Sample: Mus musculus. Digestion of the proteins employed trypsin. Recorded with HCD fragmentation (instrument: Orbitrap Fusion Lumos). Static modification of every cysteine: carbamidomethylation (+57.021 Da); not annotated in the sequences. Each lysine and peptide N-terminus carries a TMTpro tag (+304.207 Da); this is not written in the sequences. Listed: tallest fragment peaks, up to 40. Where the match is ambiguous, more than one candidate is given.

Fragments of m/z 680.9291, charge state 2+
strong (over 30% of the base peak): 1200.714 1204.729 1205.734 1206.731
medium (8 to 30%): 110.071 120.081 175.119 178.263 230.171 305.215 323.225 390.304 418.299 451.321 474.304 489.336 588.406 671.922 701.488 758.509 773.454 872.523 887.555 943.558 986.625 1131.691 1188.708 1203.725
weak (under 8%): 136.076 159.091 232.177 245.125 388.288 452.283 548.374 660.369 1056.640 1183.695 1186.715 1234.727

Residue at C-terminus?
Arginine, i.e. R.

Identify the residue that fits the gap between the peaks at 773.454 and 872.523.
The two peaks differ by 99.069; this matches valine (V), residue mass 99.068.

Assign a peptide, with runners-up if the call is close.
LAVIGEVLSR
Assignment confidence: 0.99

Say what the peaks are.
175.119 (y1), 245.125 (y2-NH3), 305.215 (tag ion), 390.304 (a1), 418.299 (b1), 474.304 (y4), 489.336 (b2), 588.406 (b3), 660.369 (y6), 671.922 (precursor-H2O++), 701.488 (b4), 758.509 (b5), 773.454 (y7), 872.523 (y8), 887.555 (b6), 943.558 (y9), 986.625 (b7)

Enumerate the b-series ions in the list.
b1, b2, b3, b4, b5, b6 and b7.

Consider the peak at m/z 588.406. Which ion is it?
m/z: 588.406 | Ion: b3 | Description: the first 3 residues (LAV), charge 1+